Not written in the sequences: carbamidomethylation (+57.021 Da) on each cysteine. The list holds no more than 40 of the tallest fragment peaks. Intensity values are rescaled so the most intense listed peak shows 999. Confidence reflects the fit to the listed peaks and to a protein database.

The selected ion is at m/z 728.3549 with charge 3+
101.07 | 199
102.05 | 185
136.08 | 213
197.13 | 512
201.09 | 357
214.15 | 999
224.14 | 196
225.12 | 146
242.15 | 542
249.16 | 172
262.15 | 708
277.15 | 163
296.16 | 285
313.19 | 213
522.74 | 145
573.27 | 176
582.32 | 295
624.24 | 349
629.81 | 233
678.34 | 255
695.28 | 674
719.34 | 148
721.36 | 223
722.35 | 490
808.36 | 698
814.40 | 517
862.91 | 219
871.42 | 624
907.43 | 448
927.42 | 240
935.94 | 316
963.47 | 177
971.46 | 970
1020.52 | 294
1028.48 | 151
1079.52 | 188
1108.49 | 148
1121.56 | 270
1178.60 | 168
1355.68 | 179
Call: QLAENGQSPHTLVIACSDSR (0.99)
Modified residues: only the fixed ones | Elemental formula: C89H147N29O33S | Monoisotopic mass: 2182.0437 Da | Error: -0.4 ppm | Bond coverage: 13 of 19 | Measured neutral mass: 2182.043 Da
Peak labels:
101.07 | 199 a1
102.05 | 185 imm. E
136.08 | 213 n/a
197.13 | 512 n/a
201.09 | 357 int AE
214.15 | 999 a2
224.14 | 196 b2-H2O
225.12 | 146 b2-NH3
242.15 | 542 b2
249.16 | 172 n/a
262.15 | 708 y2
277.15 | 163 n/a
296.16 | 285 b3-NH3
313.19 | 213 b3
522.74 | 145 b10-H2O++
573.27 | 176 b11-H2O++
582.32 | 295 n/a
624.24 | 349 y5
629.81 | 233 y11++
678.34 | 255 y12++
695.28 | 674 y6
719.34 | 148 n/a
721.36 | 223 n/a
722.35 | 490 precursor-H2O+++
808.36 | 698 y7
814.40 | 517 y15++
862.91 | 219 y16-NH3++
871.42 | 624 y16++
907.43 | 448 y8
927.42 | 240 y17-NH3++
935.94 | 316 y17++
963.47 | 177 n/a
971.46 | 970 y18++
1020.52 | 294 y9
1028.48 | 151 n/a
1079.52 | 188 n/a
1108.49 | 148 n/a
1121.56 | 270 y10
1178.60 | 168 n/a
1355.68 | 179 y12

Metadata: The protein sample was treated with trypsin for digestion. Instrument: Orbitrap Exploris 480 (fragmentation by HCD).